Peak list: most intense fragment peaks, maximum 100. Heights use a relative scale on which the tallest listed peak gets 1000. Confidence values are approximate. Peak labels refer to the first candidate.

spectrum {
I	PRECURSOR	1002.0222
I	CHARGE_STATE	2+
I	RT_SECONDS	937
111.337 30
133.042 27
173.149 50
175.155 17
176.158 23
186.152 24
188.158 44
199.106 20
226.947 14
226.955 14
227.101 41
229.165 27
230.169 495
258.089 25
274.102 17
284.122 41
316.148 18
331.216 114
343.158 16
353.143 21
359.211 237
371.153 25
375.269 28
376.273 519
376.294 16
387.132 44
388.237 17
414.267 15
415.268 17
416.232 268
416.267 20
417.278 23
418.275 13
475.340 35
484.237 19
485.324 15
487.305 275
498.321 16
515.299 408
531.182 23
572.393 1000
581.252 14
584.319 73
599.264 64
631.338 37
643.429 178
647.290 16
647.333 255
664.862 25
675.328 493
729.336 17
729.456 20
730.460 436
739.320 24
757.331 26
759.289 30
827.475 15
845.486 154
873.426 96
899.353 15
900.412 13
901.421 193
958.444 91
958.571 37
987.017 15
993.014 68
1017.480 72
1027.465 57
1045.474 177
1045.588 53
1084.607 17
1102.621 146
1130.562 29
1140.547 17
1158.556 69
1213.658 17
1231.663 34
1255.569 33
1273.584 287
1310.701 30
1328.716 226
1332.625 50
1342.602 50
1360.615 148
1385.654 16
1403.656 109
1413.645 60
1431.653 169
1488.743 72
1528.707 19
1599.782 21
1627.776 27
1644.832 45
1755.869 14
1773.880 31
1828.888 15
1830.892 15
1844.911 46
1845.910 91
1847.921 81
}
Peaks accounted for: 376.273 -> y1; 475.340 -> y2; 572.393 -> y3; 643.429 -> y4; 730.460 -> y5; 845.486 -> y6; 958.571 -> y7; 1102.621 -> y9; 1231.663 -> y10; 1328.716 -> y11; 664.862 -> y11++; 1488.743 -> y12; 1644.832 -> y14; 359.211 -> b1; 416.232 -> b2; 515.299 -> b3; 675.328 -> b4; 901.421 -> b6; 958.444 -> b7; 1045.474 -> b8; 1158.556 -> b9; 1273.584 -> b10; 1360.615 -> b11; 1431.653 -> b12; 1528.707 -> b13; 1627.776 -> b14; 827.475 -> y6-H2O; 1084.607 -> y9-H2O; 1213.658 -> y10-H2O; 1310.701 -> y11-H2O; 1027.465 -> b8-H2O; 1140.547 -> b9-H2O; 1255.569 -> b10-H2O; 1342.602 -> b11-H2O; 1413.645 -> b12-H2O; 331.216 -> a1; 388.237 -> a2; 487.305 -> a3; 647.333 -> a4; 873.426 -> a6; 1017.480 -> a8; 1130.562 -> a9; 1332.625 -> a11; 1403.656 -> a12; 1599.782 -> a14; 993.014 -> precursor-H2O++; 199.106 -> int. PE-CO; 227.101 -> int. PE; 258.089 -> int. C(cam)P; 274.102 -> int. EGS; 284.122 -> int. PEG; 316.148 -> int. SID; 371.153 -> int. PEGS; 387.132 -> int. C(cam)PE; 484.237 -> int. PEGSI; 599.264 -> int. PEGSID; 133.042 -> imm C(cam); 230.169 -> cleaved tag
Rank 1: (tmt)-EGVC(cam)PEGSIDSAPVK(tmt)
Conf.: 99%
Other candidates: nothing close
Mods: a TMT 6/10/11-plex tag on the N-terminus, carbamidomethylation on C4 and a TMT 6/10/11-plex tag on K15
Elemental formula: C80[13C]8H145N19[15N]2O29S
Theoretical neutral mass: 2002.0447 Da
Matched intensity: 87%
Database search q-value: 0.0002
Measured neutral mass: 2002.030 Da
Residues the ladder does not order: none

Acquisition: Digest: trypsin. Spectra were acquired by HCD fragmentation.